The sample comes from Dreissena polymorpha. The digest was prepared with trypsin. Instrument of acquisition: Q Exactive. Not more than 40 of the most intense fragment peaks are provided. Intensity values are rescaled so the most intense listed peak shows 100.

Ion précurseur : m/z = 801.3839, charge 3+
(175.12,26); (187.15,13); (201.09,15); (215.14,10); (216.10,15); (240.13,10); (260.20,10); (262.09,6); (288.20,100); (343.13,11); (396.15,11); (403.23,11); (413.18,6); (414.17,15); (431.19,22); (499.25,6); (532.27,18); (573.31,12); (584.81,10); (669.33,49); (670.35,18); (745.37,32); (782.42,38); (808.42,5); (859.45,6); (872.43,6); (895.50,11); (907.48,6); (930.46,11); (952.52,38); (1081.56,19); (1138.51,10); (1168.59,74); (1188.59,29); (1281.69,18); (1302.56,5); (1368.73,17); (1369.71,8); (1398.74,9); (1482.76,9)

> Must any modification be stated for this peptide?
Yes, record oxidation on M9.

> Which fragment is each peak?
175.12: y1, 288.20: y2, 403.23: y3, 532.27: y4, 669.33: y5, 782.42: y6, 895.50: y7, 952.52: y8, 1081.56: y9, 1168.59: y10, 584.81: y10 2+, 1281.69: y11, 1368.73: y12, 1482.76: y13, 872.43: y15 2+, 431.19: b5, 343.13: b4-NH3, 413.18: b5-H2O, 414.17: b5-NH3, 216.10: TN internal, 262.09: NM[+15.9949] internal

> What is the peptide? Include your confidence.
SGTNALDNM[+15.9949]NSISEGIIHEDLR, 0.99

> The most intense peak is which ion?
You are looking at y2 at m/z 288.20, which corresponds to the last 2 residues (LR), charge 1+.

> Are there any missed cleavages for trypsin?
Zero.

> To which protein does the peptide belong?
Nucleolar protein 56 (DPMN_168281, A0A9D4IVS5), residues 57 to 78.